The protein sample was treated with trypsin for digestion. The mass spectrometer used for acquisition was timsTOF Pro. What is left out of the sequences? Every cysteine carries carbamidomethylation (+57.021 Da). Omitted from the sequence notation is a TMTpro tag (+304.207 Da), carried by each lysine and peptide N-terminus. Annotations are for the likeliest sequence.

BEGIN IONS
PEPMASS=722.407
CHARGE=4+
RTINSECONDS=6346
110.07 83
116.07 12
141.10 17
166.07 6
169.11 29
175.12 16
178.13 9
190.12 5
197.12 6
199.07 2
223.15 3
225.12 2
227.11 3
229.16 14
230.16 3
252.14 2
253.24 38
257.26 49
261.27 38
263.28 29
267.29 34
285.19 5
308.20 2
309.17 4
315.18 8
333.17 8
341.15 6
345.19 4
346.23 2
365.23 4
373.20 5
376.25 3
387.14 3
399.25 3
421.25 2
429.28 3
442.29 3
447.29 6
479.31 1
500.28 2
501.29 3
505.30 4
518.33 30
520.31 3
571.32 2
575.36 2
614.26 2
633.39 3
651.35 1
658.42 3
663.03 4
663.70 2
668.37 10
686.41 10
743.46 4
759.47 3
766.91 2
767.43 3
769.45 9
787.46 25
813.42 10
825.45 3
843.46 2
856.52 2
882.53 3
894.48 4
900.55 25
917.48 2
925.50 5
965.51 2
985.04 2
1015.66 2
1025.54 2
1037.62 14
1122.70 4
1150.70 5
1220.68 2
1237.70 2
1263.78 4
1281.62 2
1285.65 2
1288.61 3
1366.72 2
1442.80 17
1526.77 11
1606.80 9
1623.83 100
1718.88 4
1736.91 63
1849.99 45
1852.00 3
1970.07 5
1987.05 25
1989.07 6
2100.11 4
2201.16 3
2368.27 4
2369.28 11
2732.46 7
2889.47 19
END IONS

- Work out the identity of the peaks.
  y14 1623.83; imm H 110.07; y15 1736.91; y16 1849.99; b3 518.33; b7 900.55; y17 1987.05; b6 787.46; y1 175.12; b8 1037.62; y13 1526.77; y21 2369.28; b5 686.41; y6 668.37; y14-NH3 1606.80; b6-H2O 769.45; b2 447.29; b9 1150.70; y16++ 925.50; y15-H2O 1718.88; y18 2100.11; b10 1263.78; a9 1122.70; y8-NH3 894.48; y17+++ 663.03; b13++ 825.45; b2-H2O 429.28; a5 658.42; b7-H2O 882.53; a6 759.47; y19 2201.16; b1 376.25; PCE internal 387.14; y11 1237.70; y12 1366.72; y4 500.28; y5 571.32; y17-H2O++ 985.04; PCEVQ internal 614.26; y6-NH3 651.35

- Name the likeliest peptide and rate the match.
  AAAPATLHLLPCEVQVSRPAPVER
How sure: very strong

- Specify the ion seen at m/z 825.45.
  m/z 825.45 is assigned as b13++, that is, the first 13 residues (AAAPATLHLLPCE), charge 2+.

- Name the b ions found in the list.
  b1, b2, b3, b5, b6, b7, b8, b9, b10 and b13.

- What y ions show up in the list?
  y1, y4, y5, y6, y11, y12, y13, y14, y15, y16, y17, y18, y19 and y21.

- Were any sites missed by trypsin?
  Missed cleavages: none.